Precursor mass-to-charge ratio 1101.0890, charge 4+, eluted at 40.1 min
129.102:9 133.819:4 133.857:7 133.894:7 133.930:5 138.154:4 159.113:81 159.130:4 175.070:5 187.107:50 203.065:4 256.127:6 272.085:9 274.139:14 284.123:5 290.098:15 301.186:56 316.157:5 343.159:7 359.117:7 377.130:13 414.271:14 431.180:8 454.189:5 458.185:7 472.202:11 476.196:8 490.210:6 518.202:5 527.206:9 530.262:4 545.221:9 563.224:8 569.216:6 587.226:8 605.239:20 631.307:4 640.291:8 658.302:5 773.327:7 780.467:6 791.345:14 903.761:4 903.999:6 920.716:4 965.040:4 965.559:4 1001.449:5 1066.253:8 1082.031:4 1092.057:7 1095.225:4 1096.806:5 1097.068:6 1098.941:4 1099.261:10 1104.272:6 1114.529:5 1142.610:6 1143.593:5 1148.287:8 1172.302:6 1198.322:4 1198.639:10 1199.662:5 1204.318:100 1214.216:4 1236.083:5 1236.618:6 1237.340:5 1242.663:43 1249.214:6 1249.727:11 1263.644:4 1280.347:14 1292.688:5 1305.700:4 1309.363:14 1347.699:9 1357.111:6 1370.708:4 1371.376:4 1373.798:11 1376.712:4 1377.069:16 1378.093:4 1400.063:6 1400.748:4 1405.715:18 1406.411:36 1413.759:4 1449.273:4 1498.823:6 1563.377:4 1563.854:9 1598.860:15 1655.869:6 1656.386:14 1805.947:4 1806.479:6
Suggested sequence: SVSSDSLDPAFVAEEQEIAKQQLIQEGKPEHLLEKILPGK, probability 0.90
PTMs: none | Chemical formula: C195H318N50O65 | Calculated monoisotopic mass: 4400.3115 Da | Mass error: +3.5 ppm | Order not fixed by the main ion series: S1-V2, P9-A10, E15-I18, A19-L23, I24-K28, P29-I36, G39-K40
Fragment ions: 1204.318 y32+++; 159.113 a2+; 301.186 y3+; 187.107 b2+; 1242.663 y33+++; 1405.715 y38+++; 1598.860 y28++; 791.345 b8+; 274.139 b3+; 1309.363 y35+++; 414.271 y4+; 1280.347 y34+++; 1373.798 y12+; 1099.261 y29+++; 129.102 y1-H2O+; 545.221 b6-H2O+; 1347.699 y36+++; 563.224 b6+; 1066.253 y28+++; 476.196 b5+; 1148.287 y30+++; 458.185 b5-H2O+; 773.327 b8-H2O+; 343.159 b4-H2O+; 1249.214 y22++; 256.127 b3-H2O+; 1498.823 y26++; 1400.063 b38+++; 284.123 int(DPA); 658.302 b7-H2O+; 175.070 int(SS); 1096.806 precursor-NH3++++; 203.065 int(SD); 965.040 y17++; 1805.947 y32++; 1376.712 y37+++; 1563.377 y27++

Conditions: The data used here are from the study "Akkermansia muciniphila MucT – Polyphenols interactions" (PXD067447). Sample: Akkermansia muciniphila ATCC BAA-835. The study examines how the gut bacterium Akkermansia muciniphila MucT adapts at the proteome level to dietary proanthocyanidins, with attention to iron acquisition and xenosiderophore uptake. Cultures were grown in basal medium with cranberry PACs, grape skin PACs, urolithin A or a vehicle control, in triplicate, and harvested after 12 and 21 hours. Digestion of the proteins employed trypsin. The spectra come from Orbitrap Exploris 480, and fragmentation was by HCD.